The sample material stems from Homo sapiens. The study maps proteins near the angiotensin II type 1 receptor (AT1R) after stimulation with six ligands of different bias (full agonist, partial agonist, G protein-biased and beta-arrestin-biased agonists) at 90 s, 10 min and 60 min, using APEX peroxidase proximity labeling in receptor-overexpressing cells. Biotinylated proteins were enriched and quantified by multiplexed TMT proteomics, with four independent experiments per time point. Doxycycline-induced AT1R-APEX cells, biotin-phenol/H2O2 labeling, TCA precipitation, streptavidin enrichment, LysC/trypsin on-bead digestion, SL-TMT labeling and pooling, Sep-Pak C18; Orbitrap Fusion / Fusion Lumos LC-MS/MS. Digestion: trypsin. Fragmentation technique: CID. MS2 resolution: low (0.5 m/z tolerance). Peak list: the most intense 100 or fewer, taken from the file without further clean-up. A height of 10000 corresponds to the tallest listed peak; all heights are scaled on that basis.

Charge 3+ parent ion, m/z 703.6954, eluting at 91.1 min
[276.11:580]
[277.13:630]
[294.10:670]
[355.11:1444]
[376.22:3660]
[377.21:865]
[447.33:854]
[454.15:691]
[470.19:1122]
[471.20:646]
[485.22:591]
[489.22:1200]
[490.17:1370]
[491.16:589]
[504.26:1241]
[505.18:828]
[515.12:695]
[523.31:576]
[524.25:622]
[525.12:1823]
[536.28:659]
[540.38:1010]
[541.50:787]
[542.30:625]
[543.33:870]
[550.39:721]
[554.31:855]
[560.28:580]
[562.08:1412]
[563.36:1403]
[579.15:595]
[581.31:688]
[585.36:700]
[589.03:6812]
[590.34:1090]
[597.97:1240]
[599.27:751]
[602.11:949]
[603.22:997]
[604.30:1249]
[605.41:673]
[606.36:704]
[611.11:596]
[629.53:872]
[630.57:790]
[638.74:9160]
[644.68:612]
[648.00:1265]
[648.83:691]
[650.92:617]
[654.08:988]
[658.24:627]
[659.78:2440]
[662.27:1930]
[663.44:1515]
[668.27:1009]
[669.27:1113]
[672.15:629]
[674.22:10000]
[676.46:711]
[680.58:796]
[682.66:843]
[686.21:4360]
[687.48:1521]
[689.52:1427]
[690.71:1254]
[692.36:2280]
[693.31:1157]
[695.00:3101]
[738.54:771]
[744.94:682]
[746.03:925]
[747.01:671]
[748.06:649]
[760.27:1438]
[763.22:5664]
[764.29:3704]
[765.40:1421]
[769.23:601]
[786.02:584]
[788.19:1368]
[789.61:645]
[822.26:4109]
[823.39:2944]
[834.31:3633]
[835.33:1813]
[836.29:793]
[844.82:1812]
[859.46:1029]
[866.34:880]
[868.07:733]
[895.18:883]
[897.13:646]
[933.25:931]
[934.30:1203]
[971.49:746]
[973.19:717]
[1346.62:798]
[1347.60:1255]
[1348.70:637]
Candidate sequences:
#1 [+229.1629]-LGYVC[+57.0215]PQEVAPMLQQF - highly likely, 90%
Precursor mass error: +0.3 ppm; Backbone bonds with an ion: 8 of 15; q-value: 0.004; Precursor neutral mass: 2108.064 Da; Termini: one end was not made by the enzyme; Order taken from the database: L1-Y3, P6-E8, P11-L13, Q15-F16
Interpreted peaks: y2-H2O 276.11 | y2 294.10 | b3 563.36 | b8++ 589.03 | b9++ 638.74 | b4 662.27 | b10++ 674.22 | y6 763.22 | b5 822.26 | y7 834.31 | y7 13C 835.33 | b13++ 844.82 | y8 933.25 | b10 1346.62